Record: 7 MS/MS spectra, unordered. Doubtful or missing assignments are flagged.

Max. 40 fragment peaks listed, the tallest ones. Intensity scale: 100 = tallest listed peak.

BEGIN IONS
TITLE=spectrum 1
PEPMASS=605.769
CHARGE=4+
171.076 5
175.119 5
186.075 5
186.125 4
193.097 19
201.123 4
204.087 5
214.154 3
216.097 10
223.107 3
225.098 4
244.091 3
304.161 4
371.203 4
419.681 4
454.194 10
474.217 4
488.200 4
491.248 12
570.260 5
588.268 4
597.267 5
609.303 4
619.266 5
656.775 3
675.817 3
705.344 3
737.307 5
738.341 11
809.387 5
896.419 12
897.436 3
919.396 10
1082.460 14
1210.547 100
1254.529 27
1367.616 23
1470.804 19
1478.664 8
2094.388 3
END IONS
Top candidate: GKD[Carbamidomethyl]SYETSQLDDQSAETHSHK
Confidence: 25%
Lower-ranked matches: GKDSYE[Carbamidomethyl]TSQLDDQSAETHSHK (20%); [Carbamidomethyl]-GKDSYETSQLDDQSAETHSHK (15%); GK[Carbamidomethyl]DSYETSQLDDQSAETHSHK (10%); anything else (30%)
The doubt is over which residue is modified.
Interpreted peaks under the best match:
171.076,b3-NH3^2+
186.125,b2
223.107,b4^2+
371.203,y3
419.681,b7^2+
454.194,b8-H2O^2+
570.260,y10^2+
609.303,y5
737.307,b6
738.341,y6
809.387,y7
896.419,y8
1254.529,y11
1367.616,y12
1478.664,y13-NH3

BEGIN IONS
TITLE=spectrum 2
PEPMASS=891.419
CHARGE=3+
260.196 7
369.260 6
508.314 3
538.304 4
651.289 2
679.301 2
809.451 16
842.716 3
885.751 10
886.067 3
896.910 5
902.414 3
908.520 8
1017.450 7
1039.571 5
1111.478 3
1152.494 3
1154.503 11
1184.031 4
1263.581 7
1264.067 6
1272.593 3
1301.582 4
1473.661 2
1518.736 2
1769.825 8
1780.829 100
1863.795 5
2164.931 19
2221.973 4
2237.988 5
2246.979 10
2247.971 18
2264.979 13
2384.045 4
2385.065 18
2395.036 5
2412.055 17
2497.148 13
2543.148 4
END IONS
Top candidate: LVRPEVDVMC[Carbamidomethyl]TAFHDNEETFLK with a sodium ion in place of a proton (+21.982 Da) (unlocalised)
Confidence: 90%
Organism: Homo sapiens
Interpreted peaks:
260.196,y2
369.260,b3
508.314,y4
651.289,y10^2+
809.451,b7
885.751,precursor-NH3^3+
896.910,b15^2+
908.520,b8
1017.450,y8
1039.571,b9
1152.494,y19^2+
1154.503,y9
1263.581,b21^2+
1301.582,y10
1473.661,y12
1518.736,b13
1863.795,y15
2164.931,b18
2247.971,b19-H2O
2395.036,b20-H2O

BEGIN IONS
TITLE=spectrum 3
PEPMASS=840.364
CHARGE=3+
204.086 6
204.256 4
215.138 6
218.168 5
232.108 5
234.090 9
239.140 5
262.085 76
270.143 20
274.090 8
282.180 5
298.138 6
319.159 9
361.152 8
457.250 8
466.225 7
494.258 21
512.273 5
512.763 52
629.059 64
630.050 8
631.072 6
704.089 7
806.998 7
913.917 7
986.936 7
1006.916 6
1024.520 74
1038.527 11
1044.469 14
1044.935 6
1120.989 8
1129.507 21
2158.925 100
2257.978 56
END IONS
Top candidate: TC[Carbamidomethyl]VADESAENC[Carbamidomethyl]DKSLHTLFGDK plus a sodium ion in place of a proton (+21.982 Da), site not determined
Confidence: 40%
Lower-ranked matches: anything else (60%)
Interpreted peaks:
215.138,int(TL)
234.090,a2
262.085,b2
319.159,y3
361.152,b3
466.225,y4
986.936,y17^2+
1120.989,y20-NH3^2+
1129.507,y20^2+
2158.925,y19

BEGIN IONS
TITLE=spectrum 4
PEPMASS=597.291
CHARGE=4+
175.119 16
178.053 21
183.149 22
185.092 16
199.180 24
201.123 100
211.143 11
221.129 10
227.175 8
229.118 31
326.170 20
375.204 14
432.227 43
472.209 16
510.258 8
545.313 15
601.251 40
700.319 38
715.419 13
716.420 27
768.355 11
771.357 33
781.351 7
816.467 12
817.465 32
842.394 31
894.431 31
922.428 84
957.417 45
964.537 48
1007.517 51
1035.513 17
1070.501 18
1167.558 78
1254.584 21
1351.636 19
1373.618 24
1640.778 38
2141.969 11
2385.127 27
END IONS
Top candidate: LLQDEFPGIPSPLDAAVEC[Carbamidomethyl]HR + a sodium ion in place of a proton (+21.982 Da) (site open)
Confidence: 90%
Organism: Homo sapiens
Interpreted peaks:
175.119,y1
183.149,int(IP-CO)
185.092,int(PS)
199.180,a2
201.123,int(LD-CO)
211.143,int(IP)
227.175,b2
229.118,int(LD)
326.170,int(PLD)
472.209,y3
510.258,int(PSPLD)
601.251,y4
700.319,y5
768.355,b6
771.357,y6
842.394,y7
894.431,a8
922.428,b8
957.417,y8
1007.517,a9
1035.513,b9
1070.501,y9
1167.558,y10
1254.584,y11
1351.636,y12
2141.969,y19-H2O

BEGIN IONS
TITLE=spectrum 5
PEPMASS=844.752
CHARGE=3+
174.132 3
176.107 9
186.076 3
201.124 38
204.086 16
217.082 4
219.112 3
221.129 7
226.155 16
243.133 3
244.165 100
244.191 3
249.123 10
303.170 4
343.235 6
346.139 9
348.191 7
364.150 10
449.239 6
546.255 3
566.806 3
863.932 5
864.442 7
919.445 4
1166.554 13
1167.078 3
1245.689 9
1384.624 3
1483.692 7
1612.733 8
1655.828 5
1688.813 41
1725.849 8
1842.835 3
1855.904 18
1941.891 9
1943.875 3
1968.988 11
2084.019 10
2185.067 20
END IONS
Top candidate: SLFTDLEAENDVLH[Carbamidomethyl]C[Carbamidomethyl]VAFAVPK
Confidence: 25%
Lower-ranked matches: SLFTDLEAE[Carbamidomethyl]NDVLHC[Carbamidomethyl]VAFAVPK (5%); SLFTDLEAEND[Carbamidomethyl]VLHC[Carbamidomethyl]VAFAVPK (5%); anything else (65%)
The doubt is over which residue is modified.
Interpreted peaks under the best match:
201.124,b2
217.082,int(TD)
219.112,int(AF)
221.129,int(FT-CO)
226.155,y2-H2O
243.133,int(LE)
244.165,y2
249.123,int(FT)
343.235,y3
346.139,int(FTD-H2O)
348.191,b3
364.150,int(FTD)
449.239,b4
546.255,b5-H2O
863.932,y15^2+
919.445,y16-H2O^2+
1166.554,y20^2+
1655.828,y14
1855.904,y16
1968.988,y17
2084.019,y18
2185.067,y19

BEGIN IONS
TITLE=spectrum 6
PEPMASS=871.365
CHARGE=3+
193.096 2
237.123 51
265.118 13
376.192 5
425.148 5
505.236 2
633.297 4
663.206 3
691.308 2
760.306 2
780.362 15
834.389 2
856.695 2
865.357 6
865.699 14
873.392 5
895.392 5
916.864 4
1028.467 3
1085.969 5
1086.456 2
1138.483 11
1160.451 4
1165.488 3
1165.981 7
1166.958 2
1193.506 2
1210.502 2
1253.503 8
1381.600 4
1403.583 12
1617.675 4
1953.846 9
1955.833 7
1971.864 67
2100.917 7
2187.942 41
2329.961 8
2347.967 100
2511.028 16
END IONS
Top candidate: TYC[Carbamidomethyl]SEPEKVDKDNEDFQESNR, carrying a sodium ion in place of a proton (+21.982 Da) at an undetermined site
Confidence: 90%
Organism: Homo sapiens
Interpreted peaks:
237.123,a2
265.118,b2
376.192,y3
425.148,b3
505.236,y4
633.297,y5
691.308,y11^2+
780.362,y6
865.357,precursor-H2O^3+
865.699,precursor-NH3^3+
873.392,y14^2+
895.392,y7
916.864,b15^2+
1085.969,y18-NH3^2+
1138.483,y9
1165.488,y19-H2O^2+
1165.981,y19-NH3^2+
1253.503,y10
1381.600,y11
1617.675,y13
1953.846,y16-H2O
1971.864,y16
2100.917,y17
2187.942,y18
2329.961,y19-H2O
2347.967,y19
2511.028,y20

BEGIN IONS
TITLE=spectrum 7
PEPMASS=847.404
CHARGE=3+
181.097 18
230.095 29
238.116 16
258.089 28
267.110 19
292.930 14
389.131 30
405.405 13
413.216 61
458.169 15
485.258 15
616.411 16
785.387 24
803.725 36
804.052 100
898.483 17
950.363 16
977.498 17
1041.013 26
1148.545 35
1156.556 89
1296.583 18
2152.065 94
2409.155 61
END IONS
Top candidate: MPC[Carbamidomethyl]AEDYLSVVLNQLC[Carbamidomethyl]VLHEK, carrying a sodium ion in place of a proton (+21.982 Da) at an undetermined site
Confidence: 40%
Lower-ranked matches: anything else (60%)
Interpreted peaks:
230.095,int(PC[Carbamidomethyl]-CO)
258.089,int(PC[Carbamidomethyl])
267.110,int(HE)
389.131,b3
413.216,y3
785.387,y6
803.725,y20^3+
898.483,y7
1041.013,y17^2+
1156.556,y19^2+
2152.065,y18
2409.155,y20

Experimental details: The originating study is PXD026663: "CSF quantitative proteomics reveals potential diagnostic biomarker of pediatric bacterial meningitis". Species: Homo sapiens. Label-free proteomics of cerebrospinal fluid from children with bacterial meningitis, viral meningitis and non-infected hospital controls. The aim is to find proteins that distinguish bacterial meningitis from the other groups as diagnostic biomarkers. Proteolytic enzyme: trypsin. Instrument | Q Exactive. Where isotope peaks gave a fragment's charge, it was converted to its singly charged m/z.